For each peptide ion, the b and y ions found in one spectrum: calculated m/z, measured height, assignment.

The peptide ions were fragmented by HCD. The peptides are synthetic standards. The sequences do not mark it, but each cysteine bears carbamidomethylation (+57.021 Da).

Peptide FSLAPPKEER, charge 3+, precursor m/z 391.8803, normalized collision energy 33
175.119(11%) "y1"
235.108(7%) "b2"
281.153(2%) "y4++"
304.162(15%) "y2"
329.680(30%) "y5++"
378.206(100%) "y6++"
413.725(8%) "y7++"
433.204(7%) "y3"
513.783(3%) "y9++"
561.299(10%) "y4"
658.352(65%) "y5"
755.405(39%) "y6"
826.442(12%) "y7"

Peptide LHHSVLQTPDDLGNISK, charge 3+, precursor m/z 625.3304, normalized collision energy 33
147.113(10%) "y1"
234.145(23%) "y2"
251.150(28%) "b2"
287.658(4%) "b5++"
344.200(12%) "b6++"
347.229(7%) "y3"
388.209(21%) "b3"
408.230(24%) "b7++"
458.754(9%) "b8++"
461.272(7%) "y4"
475.241(13%) "b4"
479.746(52%) "y9++"
518.293(27%) "y5"
530.269(3%) "y10++"
574.310(33%) "b5"
631.377(25%) "y6"
687.394(33%) "b6"
746.404(20%) "y7"
815.452(18%) "b7"
861.431(30%) "y8"
916.500(7%) "b8"
958.484(100%) "y9"
1059.532(20%) "y10"

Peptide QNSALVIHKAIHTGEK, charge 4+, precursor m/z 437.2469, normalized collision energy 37
147.113(50%) "y1"
243.109(4%) "b2"
276.155(12%) "y2"
286.145(12%) "y5++"
333.177(32%) "y3"
340.858(20%) "y9+++"
378.552(9%) "y10+++"
411.575(8%) "y11+++"
434.225(65%) "y4"
442.253(18%) "y8++"
510.783(100%) "y9++"
567.325(32%) "y10++"
571.283(47%) "y5"
616.859(20%) "y11++"
673.401(9%) "y12++"
684.367(19%) "y6"
755.405(84%) "y7"
883.500(74%) "y8"
1020.559(16%) "y9"
1133.643(3%) "y10"

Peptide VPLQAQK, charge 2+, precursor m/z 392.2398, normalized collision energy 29
147.113(32%) "y1"
197.128(46%) "b2"
275.171(10%) "y2"
310.213(9%) "b3"
346.208(34%) "y3"
438.271(11%) "b4"
474.267(15%) "y4"
509.308(8%) "b5"
587.351(100%) "y5"

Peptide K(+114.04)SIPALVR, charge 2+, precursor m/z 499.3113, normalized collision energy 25
175.119(6%) "y1"
274.187(3%) "y2"
330.177(13%) "b2"
387.271(2%) "y3"
443.261(47%) "b3"
458.309(3%) "y4"
555.361(100%) "y5"
611.351(1%) "b5"
668.445(32%) "y6"
724.435(2%) "b6"
755.477(17%) "y7"
823.504(3%) "b7"

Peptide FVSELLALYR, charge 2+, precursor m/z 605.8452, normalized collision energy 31
175.119(5%) "y1"
247.144(29%) "b2"
334.176(5%) "b3"
338.182(6%) "y2"
451.266(8%) "y3"
463.219(4%) "b4"
522.303(25%) "y4"
576.303(2%) "b5"
635.388(30%) "y5"
748.472(20%) "y6"
877.514(11%) "y7"
964.546(100%) "y8"
1063.615(5%) "y9"